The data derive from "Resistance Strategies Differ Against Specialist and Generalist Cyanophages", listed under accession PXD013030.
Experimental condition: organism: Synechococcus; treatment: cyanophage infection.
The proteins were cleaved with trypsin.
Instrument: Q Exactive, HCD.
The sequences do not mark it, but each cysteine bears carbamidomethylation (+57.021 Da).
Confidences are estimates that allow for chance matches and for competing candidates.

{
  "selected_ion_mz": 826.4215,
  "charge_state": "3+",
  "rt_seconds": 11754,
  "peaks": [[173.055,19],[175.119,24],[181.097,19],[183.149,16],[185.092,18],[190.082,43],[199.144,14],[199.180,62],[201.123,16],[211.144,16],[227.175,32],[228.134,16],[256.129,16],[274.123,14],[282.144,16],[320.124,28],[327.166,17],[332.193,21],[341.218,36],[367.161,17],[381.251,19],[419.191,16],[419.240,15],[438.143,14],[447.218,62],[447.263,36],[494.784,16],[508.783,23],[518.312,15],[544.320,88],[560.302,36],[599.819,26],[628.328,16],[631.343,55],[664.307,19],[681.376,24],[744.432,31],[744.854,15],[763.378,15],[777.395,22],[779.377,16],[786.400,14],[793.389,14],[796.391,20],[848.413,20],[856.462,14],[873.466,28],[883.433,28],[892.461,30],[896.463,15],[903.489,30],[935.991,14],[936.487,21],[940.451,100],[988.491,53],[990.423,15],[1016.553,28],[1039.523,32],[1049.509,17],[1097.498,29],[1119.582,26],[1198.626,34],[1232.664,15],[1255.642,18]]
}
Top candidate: LINYCLIVGGTGPLDEW[Dioxidation]GIAGAR
ID confidence: 0.35
Close rivals: n/a
Measured neutral mass: 2476.243 Da
Marked peaks: y1 175.119; a2 199.180; b2 227.175; b3 341.218; y6 544.320; b5 664.307; y15^2 744.854; b6 777.395